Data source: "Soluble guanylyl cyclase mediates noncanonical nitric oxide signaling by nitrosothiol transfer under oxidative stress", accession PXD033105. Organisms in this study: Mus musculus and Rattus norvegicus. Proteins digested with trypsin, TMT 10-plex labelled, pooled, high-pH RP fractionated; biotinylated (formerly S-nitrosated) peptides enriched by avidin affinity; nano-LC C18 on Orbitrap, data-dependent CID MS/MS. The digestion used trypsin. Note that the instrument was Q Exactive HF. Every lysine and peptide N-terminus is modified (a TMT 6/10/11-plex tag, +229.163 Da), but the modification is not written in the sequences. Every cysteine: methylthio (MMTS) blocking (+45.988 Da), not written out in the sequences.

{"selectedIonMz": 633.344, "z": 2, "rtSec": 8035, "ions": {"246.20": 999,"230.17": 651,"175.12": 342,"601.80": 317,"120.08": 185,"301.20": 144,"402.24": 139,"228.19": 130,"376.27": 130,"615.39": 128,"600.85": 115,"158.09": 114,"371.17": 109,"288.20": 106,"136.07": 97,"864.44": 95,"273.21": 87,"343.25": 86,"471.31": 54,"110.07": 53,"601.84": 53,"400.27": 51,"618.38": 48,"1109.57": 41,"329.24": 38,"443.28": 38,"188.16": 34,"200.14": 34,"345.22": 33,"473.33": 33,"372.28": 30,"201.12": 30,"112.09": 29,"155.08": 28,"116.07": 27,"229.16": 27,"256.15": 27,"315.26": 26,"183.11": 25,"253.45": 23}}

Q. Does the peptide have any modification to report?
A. No reportable modification.

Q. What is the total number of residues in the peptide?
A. 9 residues long.

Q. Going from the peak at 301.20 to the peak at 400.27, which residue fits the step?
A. Observed 99.07, residue mass 99.07, matched to valine (V).

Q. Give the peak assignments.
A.
175.12	y1
402.24	y3
301.20	b1
400.27	b2
471.31	b3
618.38	b4
864.44	b6
158.09	y1-NH3
273.21	a1
372.28	a2
112.09	imm(R-NH3)
120.08	imm(F)
230.17	cleaved tag

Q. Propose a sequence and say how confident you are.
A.
#1 AVAFMDQVR (prob. 0.98)

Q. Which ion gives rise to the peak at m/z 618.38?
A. You are looking at b4 at m/z 618.38, which corresponds to the first 4 residues (AVAF), charge 1+.

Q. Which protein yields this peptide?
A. Nuclear receptor subfamily 2 group F member 6 (Nr2f6, P43136, Mus musculus), residues 262 to 270 (shared; other genes: 1).